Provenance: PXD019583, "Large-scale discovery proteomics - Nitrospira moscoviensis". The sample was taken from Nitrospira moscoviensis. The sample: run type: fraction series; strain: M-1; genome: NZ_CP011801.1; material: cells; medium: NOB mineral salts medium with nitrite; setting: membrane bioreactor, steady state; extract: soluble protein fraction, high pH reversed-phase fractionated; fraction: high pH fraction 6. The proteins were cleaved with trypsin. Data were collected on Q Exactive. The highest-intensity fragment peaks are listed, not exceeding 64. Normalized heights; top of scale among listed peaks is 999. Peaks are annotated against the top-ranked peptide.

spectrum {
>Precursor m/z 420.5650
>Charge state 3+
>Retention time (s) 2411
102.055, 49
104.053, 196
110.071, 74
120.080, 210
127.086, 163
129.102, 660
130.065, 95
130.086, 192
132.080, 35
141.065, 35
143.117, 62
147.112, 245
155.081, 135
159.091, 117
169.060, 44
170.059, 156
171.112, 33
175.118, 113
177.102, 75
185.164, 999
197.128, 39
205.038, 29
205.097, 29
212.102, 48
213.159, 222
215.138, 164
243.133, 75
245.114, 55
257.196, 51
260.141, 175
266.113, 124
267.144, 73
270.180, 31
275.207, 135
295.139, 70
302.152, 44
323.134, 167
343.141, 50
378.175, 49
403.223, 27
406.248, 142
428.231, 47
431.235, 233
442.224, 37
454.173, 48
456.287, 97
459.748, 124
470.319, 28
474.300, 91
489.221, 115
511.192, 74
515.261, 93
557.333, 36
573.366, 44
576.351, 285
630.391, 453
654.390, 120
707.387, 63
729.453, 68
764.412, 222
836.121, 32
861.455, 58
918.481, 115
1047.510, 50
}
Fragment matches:
y1 +K	147.112
y2 +K	275.207
y3 +M	406.248
y5 +GL	576.351
y6 +M	707.387
y7 +G	764.412
y8 +P	861.455
y8++	431.235
y9 +G	918.481
y9++	459.748
y10 +E	1047.510
b2 +VL	213.159
y1-H2O	129.102
y1-NH3	130.086
y2-H2O	257.196
y10-H2O++	515.261
a2	185.164
int. GP-CO	127.086
int. GL-CO	143.117
int. GP	155.081
int. GL	171.112
int. GPG	212.102
int. LE-CO	215.138
int. LE	243.133
int. MK	260.141
int. MGL	302.152
int. GPGM	343.141
immonium E	102.055
immonium M	104.053
Peptide candidates: {"VLEGPGMGLMKK": "99%"}
PTMs: none | Formula: C55H98N14O15S2 | Calculated monoisotopic mass: 1258.6778 Da | Precursor error: -3.6 ppm | Intensity explained: 63% | Backbone bonds with an ion: 9 of 11 | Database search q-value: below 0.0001 | Protein: ATP-citrate lyase, beta subunit (aclB, A0A0K2G827)